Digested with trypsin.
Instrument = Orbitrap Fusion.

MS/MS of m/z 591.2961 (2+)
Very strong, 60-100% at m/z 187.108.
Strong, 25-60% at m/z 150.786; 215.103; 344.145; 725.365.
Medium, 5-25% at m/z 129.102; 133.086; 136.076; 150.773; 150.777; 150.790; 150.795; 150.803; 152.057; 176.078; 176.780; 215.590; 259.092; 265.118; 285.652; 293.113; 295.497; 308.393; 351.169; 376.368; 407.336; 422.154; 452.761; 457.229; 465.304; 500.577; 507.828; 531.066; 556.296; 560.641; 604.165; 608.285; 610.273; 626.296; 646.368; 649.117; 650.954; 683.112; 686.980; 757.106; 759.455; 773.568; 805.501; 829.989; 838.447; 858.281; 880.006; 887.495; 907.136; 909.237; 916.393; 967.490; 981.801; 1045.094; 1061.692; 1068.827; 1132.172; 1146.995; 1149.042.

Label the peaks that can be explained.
{"y3": 351.169, "y5": 626.296, "y6": 725.365, "y7": 838.447, "y8": 967.490, "b2": 215.103, "b3": 344.145, "b4": 457.229, "b5": 556.296, "y1-H2O": 129.102, "a2": 187.108}

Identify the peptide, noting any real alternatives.
DVELVQFM(+15.99)GK (99%)

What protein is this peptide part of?
methionine--tRNA ligase (CHLRE_02g087950v5, A0A2K3E124), residues 481 to 490.

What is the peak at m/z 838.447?
At m/z 838.447: y7, corresponding to the last 7 residues (LVQFMGK), charge 1+.

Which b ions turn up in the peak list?
b2, b3, b4 and b5.

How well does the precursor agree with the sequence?
Expected m/z 591.2972; deviation -1.8 ppm.